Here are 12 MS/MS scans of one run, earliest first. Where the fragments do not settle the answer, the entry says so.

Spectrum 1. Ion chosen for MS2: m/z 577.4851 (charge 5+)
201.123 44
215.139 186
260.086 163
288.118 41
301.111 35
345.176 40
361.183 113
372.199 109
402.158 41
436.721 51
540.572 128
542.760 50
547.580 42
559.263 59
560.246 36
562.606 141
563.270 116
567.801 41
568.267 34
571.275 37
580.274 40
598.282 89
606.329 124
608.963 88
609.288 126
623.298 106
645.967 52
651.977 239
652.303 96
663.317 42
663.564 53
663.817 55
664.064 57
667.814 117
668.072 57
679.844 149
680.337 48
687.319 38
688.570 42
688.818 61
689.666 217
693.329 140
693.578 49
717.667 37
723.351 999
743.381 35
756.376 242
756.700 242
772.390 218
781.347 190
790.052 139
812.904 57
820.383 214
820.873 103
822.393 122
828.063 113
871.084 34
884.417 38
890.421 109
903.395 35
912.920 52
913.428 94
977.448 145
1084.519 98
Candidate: LTGENTVTIEGKHEEKEDEHGQVFR picked at isotope +1 (high, 99%)
Modifications: none
Bonds covered: 15 of 24
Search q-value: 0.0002
Precursor neutral mass: 2882.389 Da (M+1 peak)
Matched peaks: 723.351 = y18^3+, 756.376 = y19^3+, 651.977 = y16^3+, 689.666 = y17^3+, 820.383 = y13^2+, 215.139 = b2, 977.448 = y16^2+, 790.052 = y20^3+, 606.329 = y5, 828.063 = y21^3+, 372.199 = y6^2+, 1084.519 = y18^2+, 913.428 = y15^2+ isotope, 598.282 = b6-H2O, 608.963 = y15^3+, 912.920 = y15^2+, 436.721 = y7^2+, 201.123 = internal TV, 402.158 = internal TGEN, 288.118 = internal TGE, 884.417 = y14^2+, 687.319 = y11^2+, 301.111 = internal GEN, 743.381 = y6, 871.084 = y22^3+

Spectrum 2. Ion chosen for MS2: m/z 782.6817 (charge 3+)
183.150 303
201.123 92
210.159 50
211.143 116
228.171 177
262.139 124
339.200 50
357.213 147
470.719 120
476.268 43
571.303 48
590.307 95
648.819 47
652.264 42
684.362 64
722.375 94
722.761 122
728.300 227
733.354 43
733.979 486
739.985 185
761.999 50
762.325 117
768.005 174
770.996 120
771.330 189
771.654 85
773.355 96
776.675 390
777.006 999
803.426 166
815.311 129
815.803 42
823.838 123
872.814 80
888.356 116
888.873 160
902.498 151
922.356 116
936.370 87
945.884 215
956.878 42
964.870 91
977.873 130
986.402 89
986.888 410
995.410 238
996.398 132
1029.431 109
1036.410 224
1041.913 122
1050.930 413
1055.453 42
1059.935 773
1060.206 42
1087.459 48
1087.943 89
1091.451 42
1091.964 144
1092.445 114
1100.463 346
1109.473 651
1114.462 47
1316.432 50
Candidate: KVEVDETNNMMDVNVNTLDK with a calcium ion in place of two protons (+37.947 Da) (unlocalised) (fairly high, 90%)
Precursor neutral mass: 2345.023 Da
Matched peaks: 777.006 = p-NH3^3+, 1059.935 = y18^2+, 1109.473 = y19^2+, 1050.930 = y18-H2O^2+, 986.888 = y17-NH3^2+, 776.675 = p-H2O^3+, 1100.463 = b19^2+, 995.410 = y17^2+, 945.884 = y16^2+, 228.171 = b2, 803.426 = y7, 902.498 = y8, 357.213 = b3, 1091.964 = b19-NH3^2+, 262.139 = y2, 823.838 = y14^2+, 722.761 = b12^2+, 888.356 = y15^2+, 211.143 = b2-NH3, 590.307 = y5, 986.402 = b17^2+, 210.159 = b2-H2O, 339.200 = b3-H2O, 571.303 = b5, 476.268 = y4, 1091.451 = b19-H2O^2+, 1055.453 = y9

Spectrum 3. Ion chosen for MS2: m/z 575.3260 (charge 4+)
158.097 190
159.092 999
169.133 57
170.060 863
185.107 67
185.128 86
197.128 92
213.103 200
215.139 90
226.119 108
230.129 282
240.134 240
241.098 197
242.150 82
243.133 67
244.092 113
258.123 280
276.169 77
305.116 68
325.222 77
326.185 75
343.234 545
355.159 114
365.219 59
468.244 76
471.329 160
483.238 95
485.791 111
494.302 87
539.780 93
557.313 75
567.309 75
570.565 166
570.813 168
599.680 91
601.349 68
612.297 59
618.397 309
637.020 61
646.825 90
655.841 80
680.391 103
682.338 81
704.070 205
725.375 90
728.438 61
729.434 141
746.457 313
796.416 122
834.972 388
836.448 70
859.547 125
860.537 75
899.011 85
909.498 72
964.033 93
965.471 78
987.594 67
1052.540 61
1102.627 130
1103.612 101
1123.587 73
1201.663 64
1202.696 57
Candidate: WAIEKPQELVDQLQFKPVK picked at isotope +2 (high, 99%)
Modifications: none
Bonds covered: 12 of 18
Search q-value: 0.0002
Precursor neutral mass: 2297.275 Da (M+2 peak)
Matched peaks: 159.092 = immonium W, 343.234 = y3, 834.972 = y14^2+, 746.457 = y6, 618.397 = y5, 230.129 = a2, 258.123 = b2, 704.070 = y18^3+, 570.813 = p-NH3^4+ isotope, 570.565 = p-NH3^4+, 471.329 = y4, 729.434 = y6-NH3, 1102.627 = y9, 859.547 = y7, 355.159 = internal PQE, 244.092 = internal DQ, 485.791 = y8-NH3^2+, 226.119 = internal PQ, 680.391 = y17^3+, 483.238 = b8-NH3^2+, 539.780 = b9-NH3^2+, 197.128 = internal PV, 599.680 = y15^3+, 215.139 = internal IE-CO, 646.825 = b11-NH3^2+, 494.302 = y8^2+, 185.128 = internal AI, 899.011 = y15^2+, 242.150 = internal QL, 682.338 = internal PQELVD, 965.471 = b8-NH3, 325.222 = y3-H2O, 276.169 = internal FK, 468.244 = internal PQEL, 601.349 = y10^2+, 243.133 = internal IE, 987.594 = y8, 365.219 = y6-NH3^2+, 169.133 = internal PV-CO

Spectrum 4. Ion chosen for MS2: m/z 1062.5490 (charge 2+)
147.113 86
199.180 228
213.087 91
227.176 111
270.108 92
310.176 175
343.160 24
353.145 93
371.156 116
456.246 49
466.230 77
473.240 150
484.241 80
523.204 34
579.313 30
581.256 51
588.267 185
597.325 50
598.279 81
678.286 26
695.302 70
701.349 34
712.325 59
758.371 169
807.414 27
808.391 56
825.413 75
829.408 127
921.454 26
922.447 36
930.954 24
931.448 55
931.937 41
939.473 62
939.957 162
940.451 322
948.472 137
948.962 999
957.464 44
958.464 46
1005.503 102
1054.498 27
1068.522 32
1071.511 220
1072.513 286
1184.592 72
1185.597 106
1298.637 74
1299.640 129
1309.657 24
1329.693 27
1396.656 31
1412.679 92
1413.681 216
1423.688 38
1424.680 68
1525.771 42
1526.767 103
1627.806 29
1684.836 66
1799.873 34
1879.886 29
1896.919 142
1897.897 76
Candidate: ILPDGTLN(deam)NINQAGIDYYK picked at isotope +1 (low, 55%) or ILPDGTLNN(deam)INQAGIDYYK picked at isotope +1 (very low, 35%)
Precursor neutral mass: 2123.083 Da (M+1 peak)
Matched peaks (top candidate): 948.962 = y17^2+, 940.451 = y8-NH3, 1072.513 = y9 isotope, 199.180 = a2, 1071.511 = y9, 1413.681 = y12, 588.267 = y4, 310.176 = y2, 758.371 = y6, 939.957 = y17-H2O^2+, 473.240 = y3, 1896.919 = y17, 1299.640 = y11 isotope, 829.408 = y7, 371.156 = internal PDGT, 227.176 = b2, 1185.597 = y10 isotope, 1526.767 = y13, 1005.503 = y18^2+, 270.108 = internal PDG, 213.087 = internal PD, 147.113 = y1, 484.241 = internal PDGTL, 1298.637 = y11, 1184.592 = y10, 1684.836 = y15, 939.473 = b9, 597.325 = b6, 456.246 = internal LN(deam)NI, 958.464 = y8 isotope, 957.464 = y8, 922.447 = b9-NH3, 701.349 = y5, 1396.656 = y12-NH3, 579.313 = b6-H2O, 1879.886 = y17-NH3, 1627.806 = y14, 1054.498 = y9-NH3, 807.414 = b8-H2O, 921.454 = b9-H2O, 343.160 = internal LN(deam)N

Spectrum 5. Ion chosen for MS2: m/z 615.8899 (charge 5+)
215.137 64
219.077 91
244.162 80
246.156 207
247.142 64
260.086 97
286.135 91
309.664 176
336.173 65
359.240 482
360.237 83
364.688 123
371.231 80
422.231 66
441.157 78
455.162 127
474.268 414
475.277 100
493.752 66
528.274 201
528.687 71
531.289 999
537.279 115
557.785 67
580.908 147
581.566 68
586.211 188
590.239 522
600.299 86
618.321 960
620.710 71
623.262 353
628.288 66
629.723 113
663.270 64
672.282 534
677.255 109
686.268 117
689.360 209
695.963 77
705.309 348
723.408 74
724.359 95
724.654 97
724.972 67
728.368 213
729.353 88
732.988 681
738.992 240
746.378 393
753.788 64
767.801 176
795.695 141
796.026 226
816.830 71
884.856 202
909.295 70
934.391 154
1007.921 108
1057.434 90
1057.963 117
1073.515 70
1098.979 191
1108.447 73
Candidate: DMDHDGTHFDSLYPHVFVTLGASGDLAR picked at isotope +2 (high, 99%)
Modifications: none
Bonds covered: 17 of 27
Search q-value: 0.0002
Precursor neutral mass: 3074.413 Da (M+2 peak)
Matched peaks: 531.289 = y5, 618.321 = y6, 672.282 = b17^3+, 590.239 = b15^3+, 359.240 = y3, 474.268 = y4, 746.378 = y8, 623.262 = b16^3+, 705.309 = b18^3+, 738.992 = b19^3+, 796.026 = b21^3+ isotope, 728.368 = y8-H2O, 689.360 = y7, 246.156 = y2, 884.856 = b15^2+, 1098.979 = b19-H2O^2+, 586.211 = b10^2+, 767.801 = b13^2+, 309.664 = y6^2+, 934.391 = b16^2+, 795.695 = b21^3+, 455.162 = b8^2+, 364.688 = y8-H2O^2+, 686.268 = b12^2+, 629.723 = b11^2+, 1007.921 = b17^2+, 260.086 = internal SGD, 219.077 = a2, 729.353 = y8-NH3, 371.231 = internal VTLG

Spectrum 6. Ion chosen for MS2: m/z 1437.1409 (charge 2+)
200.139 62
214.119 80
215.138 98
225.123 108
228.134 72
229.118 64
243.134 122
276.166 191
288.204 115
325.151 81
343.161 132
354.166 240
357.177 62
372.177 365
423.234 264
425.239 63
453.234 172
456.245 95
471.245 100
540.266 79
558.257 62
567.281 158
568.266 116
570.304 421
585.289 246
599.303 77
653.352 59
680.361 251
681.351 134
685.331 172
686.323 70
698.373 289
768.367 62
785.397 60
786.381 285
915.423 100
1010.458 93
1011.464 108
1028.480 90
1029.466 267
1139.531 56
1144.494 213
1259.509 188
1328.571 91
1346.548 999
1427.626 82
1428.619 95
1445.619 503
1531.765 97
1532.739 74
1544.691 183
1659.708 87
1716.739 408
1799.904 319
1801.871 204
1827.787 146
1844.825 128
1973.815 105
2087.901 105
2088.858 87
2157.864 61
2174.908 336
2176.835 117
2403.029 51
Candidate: ELEVNISNEQGDVVSDDNETDFFTR picked at isotope +1 (high, 98%)
Modifications: none
Bonds covered: 22 of 24
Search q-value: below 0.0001
Precursor neutral mass: 2872.267 Da (M+1 peak)
Matched peaks: 1346.548 = y11, 1445.619 = y12, 570.304 = y4, 1716.739 = y15, 372.177 = b3, 2174.908 = y19, 698.373 = b6, 786.381 = y6, 1029.466 = y8, 423.234 = y3, 680.361 = b6-H2O, 585.289 = b5, 354.166 = b3-H2O, 1144.494 = y9, 276.166 = y2, 1259.509 = y10, 1544.691 = y13, 685.331 = y5, 453.234 = b4-H2O, 567.281 = b5-H2O, 1827.787 = y16-NH3, 681.351 = b6-NH3, 343.161 = internal EVN, 243.134 = b2, 568.266 = b5-NH3, 1011.464 = b9-NH3, 225.123 = b2-H2O, 2087.901 = y18, 1973.815 = y17, 915.423 = y7, 471.245 = b4, 215.138 = a2, 456.245 = internal LEVN, 1028.480 = b9, 1659.708 = y14, 1427.626 = p-H2O^2+, 325.151 = internal EVN-H2O, 214.119 = internal VN, 228.134 = internal NI, 229.118 = internal EV, 200.139 = internal NI-CO, 2157.864 = y19-NH3, 785.397 = b7, 1139.531 = b10-NH3

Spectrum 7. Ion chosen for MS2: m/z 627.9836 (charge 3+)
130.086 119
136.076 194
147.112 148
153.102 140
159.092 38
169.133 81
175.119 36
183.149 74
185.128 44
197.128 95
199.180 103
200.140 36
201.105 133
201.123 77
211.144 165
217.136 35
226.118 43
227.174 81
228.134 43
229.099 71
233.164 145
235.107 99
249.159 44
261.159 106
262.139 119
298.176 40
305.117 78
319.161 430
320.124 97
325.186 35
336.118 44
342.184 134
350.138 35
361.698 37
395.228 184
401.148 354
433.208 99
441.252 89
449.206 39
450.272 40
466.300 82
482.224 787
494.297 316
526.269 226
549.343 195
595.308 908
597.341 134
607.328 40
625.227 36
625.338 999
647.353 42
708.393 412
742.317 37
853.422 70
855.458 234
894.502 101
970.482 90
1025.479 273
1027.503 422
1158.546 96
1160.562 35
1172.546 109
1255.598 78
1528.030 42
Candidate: VPSPLMPMGDFIIYGDK picked at isotope +2 (high, 99%)
Modifications: none
Bonds covered: 13 of 16
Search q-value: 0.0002
Precursor neutral mass: 1880.929 Da (M+2 peak)
Matched peaks: 625.338 = b6, 595.308 = y5, 482.224 = y4, 319.161 = y3, 1027.503 = y9, 708.393 = y6, 401.148 = internal PMGD, 494.297 = b5, 1025.479 = b10, 855.458 = y7, 526.269 = internal PSPLM, 136.076 = immonium Y, 395.228 = internal PSPL, 211.144 = internal PL, 147.112 = y1, 233.164 = internal FI-CO, 597.341 = a6, 342.184 = internal PLM, 201.105 = internal MP-CO, 262.139 = y2, 130.086 = y1-NH3, 1172.546 = b11, 261.159 = internal FI, 199.180 = internal II-CO, 433.208 = internal GDFI, 320.124 = internal GDF, 1158.546 = y10, 197.128 = b2, 970.482 = y8, 466.300 = a5, 227.174 = internal II, 169.133 = a2, 1255.598 = y11, 183.149 = internal PL-CO, 229.099 = internal MP, 853.422 = b8, 336.118 = internal YGD, 607.328 = b6-H2O, 298.176 = internal SPL

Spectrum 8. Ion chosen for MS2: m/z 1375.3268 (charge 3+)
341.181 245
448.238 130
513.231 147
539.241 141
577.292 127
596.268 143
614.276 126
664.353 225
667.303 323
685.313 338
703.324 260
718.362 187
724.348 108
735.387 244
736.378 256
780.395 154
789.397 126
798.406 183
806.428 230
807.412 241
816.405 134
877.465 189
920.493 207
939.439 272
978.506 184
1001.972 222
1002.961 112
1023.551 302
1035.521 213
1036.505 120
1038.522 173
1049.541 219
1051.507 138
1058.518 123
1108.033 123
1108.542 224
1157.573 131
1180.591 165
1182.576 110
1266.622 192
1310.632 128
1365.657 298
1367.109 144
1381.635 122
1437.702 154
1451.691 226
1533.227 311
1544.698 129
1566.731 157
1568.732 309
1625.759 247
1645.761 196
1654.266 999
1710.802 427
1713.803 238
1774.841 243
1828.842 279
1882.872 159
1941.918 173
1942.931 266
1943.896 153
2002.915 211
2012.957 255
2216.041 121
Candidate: TASVSEGAIGNAYSC(cam)LLDVLVSENKYDEVVNTFEEATK picked at isotope +1 (high, 99%)
Modifications: carbamidomethylation on C15
Bonds covered: 20 of 37
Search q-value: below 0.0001
Precursor neutral mass: 4122.959 Da (M+1 peak)
Matched peaks: 1654.266 = y29^2+, 1710.802 = y30^2+, 685.313 = b8-H2O, 1533.227 = y26^2+, 1568.732 = y27^2+, 939.439 = y8, 703.324 = b8, 1625.759 = y28^2+, 341.181 = b4-H2O, 1774.841 = y32^2+, 1451.691 = y25^2+, 1108.542 = y19^2+ isotope, 1001.972 = y17^2+, 2002.915 = y17, 1645.761 = y29-NH3^2+, 1266.622 = y11, 798.406 = b9-H2O, 1038.522 = y9, 1882.872 = y34^2+, 1051.507 = y18^2+, 816.405 = b9, 1157.573 = y20^2+, 448.238 = y4, 1544.698 = y13, 577.292 = y5, 614.276 = b7-H2O, 1108.033 = y19^2+, 1058.518 = b12, 1381.635 = y12, 724.348 = y6

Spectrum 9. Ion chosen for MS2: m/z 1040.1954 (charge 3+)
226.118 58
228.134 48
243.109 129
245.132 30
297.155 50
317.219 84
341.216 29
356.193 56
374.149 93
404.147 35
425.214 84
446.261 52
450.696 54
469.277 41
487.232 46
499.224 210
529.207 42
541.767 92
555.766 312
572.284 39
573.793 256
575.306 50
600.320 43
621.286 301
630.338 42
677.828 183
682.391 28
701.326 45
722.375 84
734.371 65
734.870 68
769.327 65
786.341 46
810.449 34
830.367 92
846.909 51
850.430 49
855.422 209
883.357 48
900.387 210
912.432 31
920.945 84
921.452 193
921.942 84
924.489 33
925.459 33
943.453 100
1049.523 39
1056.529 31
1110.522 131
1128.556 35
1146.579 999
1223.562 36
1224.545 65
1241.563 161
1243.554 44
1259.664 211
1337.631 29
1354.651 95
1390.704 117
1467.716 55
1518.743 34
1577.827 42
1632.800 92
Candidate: MPDNAGSINPLMLINQM(ox)LPQAQFEEIGK picked at isotope +3 (medium, 80%) or PMDNAGSINPLMLINQM(ox)LPQAQFEEIGK picked at isotope +3 (very low, 10%)
Two adjacent residues could be the other way round.
Precursor neutral mass: 3117.564 Da (M+3 peak)
Matched peaks (top candidate): 1146.579 = y10, 573.793 = y10^2+, 1259.664 = y11, 900.387 = b9, 1241.563 = b12, 1110.522 = b11, 243.109 = internal NQ, 1354.651 = b13, 425.214 = internal PQAQ, 317.219 = y3, 722.375 = y6, 1224.545 = b12-NH3, 226.118 = internal PQ, 356.193 = internal INQ, 446.261 = y4, 575.306 = y5, 297.155 = internal PQA, 850.430 = y7, 883.357 = b9-NH3, 228.134 = internal IN, 786.341 = b8, 701.326 = internal PQAQFE, 529.207 = b5, 630.338 = y11^2+, 469.277 = internal LINQ, 1049.523 = y9, 572.284 = internal PQAQF, 1223.562 = b12-H2O, 245.132 = internal LM, 1337.631 = b13-NH3, 341.216 = internal LIN, 682.391 = internal PLMLIN

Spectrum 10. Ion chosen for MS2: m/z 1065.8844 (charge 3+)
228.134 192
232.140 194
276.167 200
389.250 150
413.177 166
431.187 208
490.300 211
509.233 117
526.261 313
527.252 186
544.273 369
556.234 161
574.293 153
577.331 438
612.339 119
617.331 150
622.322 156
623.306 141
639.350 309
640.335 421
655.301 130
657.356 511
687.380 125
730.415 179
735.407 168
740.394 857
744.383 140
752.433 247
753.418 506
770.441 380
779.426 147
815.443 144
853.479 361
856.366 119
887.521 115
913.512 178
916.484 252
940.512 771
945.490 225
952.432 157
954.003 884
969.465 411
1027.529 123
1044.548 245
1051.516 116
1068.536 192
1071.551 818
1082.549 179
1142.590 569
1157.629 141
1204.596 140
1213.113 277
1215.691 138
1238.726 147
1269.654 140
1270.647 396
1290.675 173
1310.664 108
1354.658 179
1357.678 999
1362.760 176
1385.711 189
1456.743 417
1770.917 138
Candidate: TNNTLILPANTGDVSNLVSQAMSIYSTITR picked at isotope +1 (high, 98%)
Modifications: none
Bonds covered: 17 of 29
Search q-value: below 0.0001
Precursor neutral mass: 3194.631 Da (M+1 peak)
Matched peaks: 1357.678 = y12, 740.394 = y6, 1071.551 = y9, 940.512 = y8, 1142.590 = y10, 657.356 = b6, 753.418 = b7-NH3, 577.331 = y5, 640.335 = b6-NH3, 1456.743 = y13, 1270.647 = y11, 770.441 = b7, 544.273 = b5, 853.479 = y7, 526.261 = b5-H2O, 639.350 = b6-H2O, 1213.113 = y23^2+, 752.433 = b7-H2O, 490.300 = y4, 431.187 = b4, 276.167 = y2, 228.134 = internal NL, 527.252 = b5-NH3, 413.177 = b4-H2O, 556.234 = internal PANTGD, 389.250 = y3, 1204.596 = y23-NH3^2+, 1269.654 = y24^2+, 1770.917 = y16

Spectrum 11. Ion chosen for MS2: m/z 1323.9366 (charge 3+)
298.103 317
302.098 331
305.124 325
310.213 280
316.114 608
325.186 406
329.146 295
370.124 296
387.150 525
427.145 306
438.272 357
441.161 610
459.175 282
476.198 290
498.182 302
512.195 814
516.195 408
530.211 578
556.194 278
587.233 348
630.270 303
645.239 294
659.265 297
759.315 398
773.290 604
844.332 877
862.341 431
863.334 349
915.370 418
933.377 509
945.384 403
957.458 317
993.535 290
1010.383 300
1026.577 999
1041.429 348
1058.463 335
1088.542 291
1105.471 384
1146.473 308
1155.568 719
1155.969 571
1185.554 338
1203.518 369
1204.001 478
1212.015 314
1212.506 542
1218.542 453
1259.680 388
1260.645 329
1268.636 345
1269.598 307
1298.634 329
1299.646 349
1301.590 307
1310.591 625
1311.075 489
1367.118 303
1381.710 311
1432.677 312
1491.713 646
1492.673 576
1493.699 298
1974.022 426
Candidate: EVDDAFDAM(ox)DIDDNNRIDTGALITLLTAAQEEEGEAA picked at isotope +2 (low, 60%) or EVDDAFDAM(ox)DIDDN(deam)NRIDTGALITLLTAAQEEEGEAA picked at isotope +1 (very low, 15%) or EVDDAFDAM(ox)DIDDNN(deam)RIDTGALITLLTAAQEEEGEAA picked at isotope +1 (very low, 15%)
The 1 Da shift has two readings: isotope or deamidation.
Precursor neutral mass: 3968.788 Da (M+2 peak)
Matched peaks (top candidate): 844.332 = y8-H2O, 512.195 = b5-H2O, 1310.591 = b24-NH3^2+, 441.161 = b4-H2O, 316.114 = internal EEG, 530.211 = b5, 1212.506 = b22^2+ isotope, 387.150 = internal QEE, 933.377 = y9, 1218.542 = y12, 862.341 = y8, 915.370 = y9-H2O, 516.195 = internal QEEE, 1105.471 = y11, 1203.518 = b22-NH3^2+, 863.334 = b8, 1299.646 = y25-NH3^2+, 587.233 = y6-H2O, 302.098 = internal DDA, 298.103 = internal EEG-H2O, 1212.015 = b22^2+, 1432.677 = y14, 1146.473 = b21-H2O^2+, 1367.118 = b25-NH3^2+, 1010.383 = b9, 659.265 = b6-H2O, 329.146 = y4-H2O, 476.198 = y5, 459.175 = b4

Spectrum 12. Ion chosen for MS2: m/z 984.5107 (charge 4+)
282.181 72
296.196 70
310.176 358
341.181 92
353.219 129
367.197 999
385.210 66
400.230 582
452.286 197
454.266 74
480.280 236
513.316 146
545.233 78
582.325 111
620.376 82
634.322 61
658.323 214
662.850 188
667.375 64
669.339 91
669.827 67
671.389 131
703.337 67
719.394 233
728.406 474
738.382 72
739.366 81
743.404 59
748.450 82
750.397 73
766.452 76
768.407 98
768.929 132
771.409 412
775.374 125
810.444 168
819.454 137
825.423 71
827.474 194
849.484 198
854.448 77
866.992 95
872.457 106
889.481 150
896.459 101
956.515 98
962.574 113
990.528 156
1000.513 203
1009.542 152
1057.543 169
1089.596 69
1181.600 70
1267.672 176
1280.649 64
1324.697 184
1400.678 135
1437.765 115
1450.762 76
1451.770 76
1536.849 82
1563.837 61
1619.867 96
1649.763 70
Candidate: Q(deam)VVGLPATAIQWGAIGDVGLILETMGGNDTEVGGTLPQR (medium, 75%) or QVVGLPATAIQ(deam)WGAIGDVGLILETMGGNDTEVGGTLPQR (very low, 15%)
Precursor neutral mass: 3934.014 Da
Matched peaks (top candidate): 367.197 = b4-H2O, 400.230 = y3, 728.406 = y7, 310.176 = b3-H2O, 480.280 = b5-H2O, 827.474 = y8, 810.444 = y8-NH3, 513.316 = y4, 1400.678 = y14, 671.389 = y6, 582.325 = internal PATAIQ, 956.515 = y9, 341.181 = internal PATA, 454.266 = internal PATAI, 750.397 = b8-NH3, 282.181 = internal LPA, 385.210 = b4, 1563.837 = b16

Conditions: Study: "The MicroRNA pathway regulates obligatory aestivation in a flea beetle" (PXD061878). The biological material was derived from Psylliodes chrysocephalus. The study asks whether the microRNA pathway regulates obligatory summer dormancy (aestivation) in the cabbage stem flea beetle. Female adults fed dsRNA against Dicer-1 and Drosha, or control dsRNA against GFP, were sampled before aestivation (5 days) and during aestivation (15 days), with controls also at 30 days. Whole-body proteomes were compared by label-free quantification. The sample: material: whole body, adult females (pool of 4). Enzymatic digestion was performed using trypsin. The instrument in this experiment was Q Exactive; ions were fragmented by HCD.